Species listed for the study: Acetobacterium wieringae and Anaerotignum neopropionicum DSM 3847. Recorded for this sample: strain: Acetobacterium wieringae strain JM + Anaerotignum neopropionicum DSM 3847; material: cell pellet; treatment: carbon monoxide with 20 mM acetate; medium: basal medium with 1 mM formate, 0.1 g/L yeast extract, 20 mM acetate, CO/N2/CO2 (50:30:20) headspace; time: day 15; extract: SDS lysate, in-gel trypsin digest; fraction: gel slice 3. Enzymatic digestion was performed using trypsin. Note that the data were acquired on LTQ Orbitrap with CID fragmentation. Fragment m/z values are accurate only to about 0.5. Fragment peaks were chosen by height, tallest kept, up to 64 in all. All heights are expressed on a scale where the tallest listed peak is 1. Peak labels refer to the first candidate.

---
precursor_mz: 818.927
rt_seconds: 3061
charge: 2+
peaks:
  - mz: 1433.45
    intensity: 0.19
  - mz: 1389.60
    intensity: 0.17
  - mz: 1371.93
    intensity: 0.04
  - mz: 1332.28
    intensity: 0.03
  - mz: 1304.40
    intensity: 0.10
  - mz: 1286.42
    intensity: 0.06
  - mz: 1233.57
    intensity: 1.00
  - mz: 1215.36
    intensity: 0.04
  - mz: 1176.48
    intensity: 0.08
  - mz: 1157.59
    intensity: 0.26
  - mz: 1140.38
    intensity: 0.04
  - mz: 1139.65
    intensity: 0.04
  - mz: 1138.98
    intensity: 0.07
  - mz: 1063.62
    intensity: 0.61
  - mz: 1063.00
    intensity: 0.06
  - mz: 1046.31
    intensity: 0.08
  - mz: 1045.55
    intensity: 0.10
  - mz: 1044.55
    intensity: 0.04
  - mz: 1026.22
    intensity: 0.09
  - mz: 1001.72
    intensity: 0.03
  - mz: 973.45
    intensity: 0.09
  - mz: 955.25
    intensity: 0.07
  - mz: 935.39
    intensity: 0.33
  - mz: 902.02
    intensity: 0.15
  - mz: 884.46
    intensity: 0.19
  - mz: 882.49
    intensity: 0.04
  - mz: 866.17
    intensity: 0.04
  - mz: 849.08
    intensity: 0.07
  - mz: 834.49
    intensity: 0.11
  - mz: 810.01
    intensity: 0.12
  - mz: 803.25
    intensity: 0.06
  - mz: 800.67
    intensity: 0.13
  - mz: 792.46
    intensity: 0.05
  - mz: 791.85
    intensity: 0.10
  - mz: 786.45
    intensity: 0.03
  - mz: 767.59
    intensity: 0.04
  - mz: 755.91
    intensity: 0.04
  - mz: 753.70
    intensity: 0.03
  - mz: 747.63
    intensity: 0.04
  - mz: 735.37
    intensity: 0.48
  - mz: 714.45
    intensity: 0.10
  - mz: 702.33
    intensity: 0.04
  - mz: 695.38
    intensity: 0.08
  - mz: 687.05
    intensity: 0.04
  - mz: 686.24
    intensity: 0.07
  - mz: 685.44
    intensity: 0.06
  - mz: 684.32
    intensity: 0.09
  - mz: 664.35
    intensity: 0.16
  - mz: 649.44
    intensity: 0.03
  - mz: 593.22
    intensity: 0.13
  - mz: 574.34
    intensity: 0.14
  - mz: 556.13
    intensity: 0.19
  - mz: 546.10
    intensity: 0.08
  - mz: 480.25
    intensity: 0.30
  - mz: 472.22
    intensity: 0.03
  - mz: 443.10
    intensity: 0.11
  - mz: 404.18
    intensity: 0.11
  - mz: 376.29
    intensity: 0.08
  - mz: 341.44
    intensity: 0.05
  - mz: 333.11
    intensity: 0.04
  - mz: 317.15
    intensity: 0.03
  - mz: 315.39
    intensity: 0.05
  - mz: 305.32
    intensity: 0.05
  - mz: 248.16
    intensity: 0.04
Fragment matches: {"y3": 333.11, "y4": 480.25, "y5": 593.22, "y6": 664.35, "y7": 735.37, "y8": 834.49, "y9": 935.39, "y10": 1063.62, "y11": 1176.48, "y12": 1233.57, "y14": 1389.60, "y14²⁺": 695.38, "b2": 248.16, "b4": 404.18, "b6": 574.34, "b7": 702.33, "b8": 803.25, "b10": 973.45, "b11": 1044.55, "b12": 1157.59, "b13": 1304.40, "b14": 1433.45, "y10-H2O": 1045.55, "y14-H2O": 1371.93, "b5-H2O": 443.10, "b6-H2O": 556.13, "b7-H2O": 684.32, "b8-NH3": 786.45, "b9-H2O": 884.46, "b12-H2O": 1139.65, "a4": 376.29, "a6": 546.10, "parent-H2O²⁺": 810.01}
Proposed peptide: SC(+57.02)GVGIQTVAALFEGK
Est. probability: 99%
Modifications: carbamidomethylation on C2
Calculated monoisotopic mass: 1635.8290 Da
Share of listed intensity explained: 76%
Backbone bonds with an ion: 12 of 15
Neutral mass: 1635.839 Da